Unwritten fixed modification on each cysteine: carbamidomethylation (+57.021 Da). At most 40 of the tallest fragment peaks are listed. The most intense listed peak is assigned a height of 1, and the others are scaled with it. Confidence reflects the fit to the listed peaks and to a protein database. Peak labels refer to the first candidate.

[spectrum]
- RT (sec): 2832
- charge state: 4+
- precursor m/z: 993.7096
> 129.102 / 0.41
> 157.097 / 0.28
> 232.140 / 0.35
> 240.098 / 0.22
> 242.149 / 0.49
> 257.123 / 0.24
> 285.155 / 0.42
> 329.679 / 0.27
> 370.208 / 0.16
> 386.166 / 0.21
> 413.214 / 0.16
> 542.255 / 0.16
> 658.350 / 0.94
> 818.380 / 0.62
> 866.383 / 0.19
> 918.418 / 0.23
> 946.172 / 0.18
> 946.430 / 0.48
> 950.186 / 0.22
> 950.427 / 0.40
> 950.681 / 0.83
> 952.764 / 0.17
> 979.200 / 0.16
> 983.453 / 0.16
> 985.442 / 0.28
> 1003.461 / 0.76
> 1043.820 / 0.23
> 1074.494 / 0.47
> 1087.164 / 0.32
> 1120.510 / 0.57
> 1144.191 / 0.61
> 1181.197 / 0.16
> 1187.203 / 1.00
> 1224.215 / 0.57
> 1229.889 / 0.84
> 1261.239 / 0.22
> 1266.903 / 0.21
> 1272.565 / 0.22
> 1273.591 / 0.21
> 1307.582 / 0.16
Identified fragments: 232.140 y2; 658.350 y6; 329.679 y6(2+); 818.380 y7; 946.430 y8; 1003.461 y9; 1074.494 y10; 1273.591 y12; 1043.820 y28(3+); 1120.510 y30(3+); 1144.191 y31(3+); 1187.203 y32(3+); 1229.889 y33(3+); 157.097 b1; 285.155 b2; 413.214 b3; 542.255 b4; 985.442 y9-H2O; 129.102 a1; 257.123 internal-QQ; 386.166 internal-QQE
Proposed peptide: (carb)-LQQEATEHATESEERFRGLEEGQAQAGQCPSLEGR (prob. 0.90)
Formula: C161H255N53O63S; Error: -0.2 ppm; Share of listed intensity explained: 64%; Bonds covered: 13 of 34; From protein: EMILIN-1 (EMILIN1, Q9Y6C2); Location: 692-726; Species: Homo sapiens; Measured neutral mass: 3970.809 Da; Stretches of unproven order: T6-E7, H8-Q23, A24-Q25, P30-E33, G34-R35

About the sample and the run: Species of origin: Homo sapiens. Conditions of this sample: clinical group: histologically normal; time: fetal; material: testis; extract: basic reversed-phase peptide fractionation; method: basic reversed-phase fractionation, LTQ Orbitrap Elite; fraction: 12. The digest was prepared with trypsin. Fragmentation technique: HCD.